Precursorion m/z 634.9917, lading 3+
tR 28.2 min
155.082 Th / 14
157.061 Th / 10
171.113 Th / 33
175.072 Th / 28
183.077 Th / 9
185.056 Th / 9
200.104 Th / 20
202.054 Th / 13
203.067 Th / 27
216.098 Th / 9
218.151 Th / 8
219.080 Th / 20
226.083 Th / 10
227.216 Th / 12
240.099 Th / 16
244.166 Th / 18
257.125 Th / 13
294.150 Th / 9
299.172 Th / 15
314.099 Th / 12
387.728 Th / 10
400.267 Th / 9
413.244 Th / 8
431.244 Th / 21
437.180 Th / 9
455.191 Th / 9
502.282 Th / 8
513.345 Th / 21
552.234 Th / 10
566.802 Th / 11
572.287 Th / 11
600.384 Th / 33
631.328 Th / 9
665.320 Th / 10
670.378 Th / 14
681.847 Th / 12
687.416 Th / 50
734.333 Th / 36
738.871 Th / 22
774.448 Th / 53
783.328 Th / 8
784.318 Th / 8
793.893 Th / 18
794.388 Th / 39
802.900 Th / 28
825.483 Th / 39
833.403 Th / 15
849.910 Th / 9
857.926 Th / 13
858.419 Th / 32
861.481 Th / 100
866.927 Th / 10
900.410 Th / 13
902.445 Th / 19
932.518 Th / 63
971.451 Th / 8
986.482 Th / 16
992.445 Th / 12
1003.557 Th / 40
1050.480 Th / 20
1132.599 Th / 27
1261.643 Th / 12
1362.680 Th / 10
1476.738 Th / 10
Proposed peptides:
* VAQQNTEEAASSSSLRPK	very strong, 99%
Chemical formula: C77H131N25O31
Intensity explained: 66%
Bond coverage: 15 of 17
Neutral mass: 1901.953 Da
Ions assigned: 157.061 -> internal SS-H2O | 171.113 -> b(2) | 175.072 -> internal SS | 200.104 -> internal AQ | 216.098 -> internal NT | 244.166 -> y(2) | 257.125 -> internal QQ | 299.172 -> b(3) | 387.728 -> y(7)(2+) | 400.267 -> y(3) | 431.244 -> y(8)(2+) | 502.282 -> y(10)(2+) | 566.802 -> y(11)(2+) | 600.384 -> y(5) | 631.328 -> y(12)(2+) | 681.847 -> y(13)(2+) | 687.416 -> y(6) | 738.871 -> y(14)(2+) | 774.448 -> y(7) | 793.893 -> y(15)-H2O(2+) | 794.388 -> y(15)-NH3(2+) | 802.900 -> y(15)(2+) | 857.926 -> y(16)-H2O(2+) | 858.419 -> y(16)-NH3(2+) | 861.481 -> y(8) | 866.927 -> y(16)(2+) | 900.410 -> b(8) | 902.445 -> y(17)(2+) | 932.518 -> y(9) | 971.451 -> b(9) | 1003.557 -> y(10) | 1132.599 -> y(11) | 1261.643 -> y(12) | 1362.680 -> y(13) | 1476.738 -> y(14)

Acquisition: The sample under study is from Danio rerio. The proteins were cleaved with trypsin. Fragmentation type: HCD.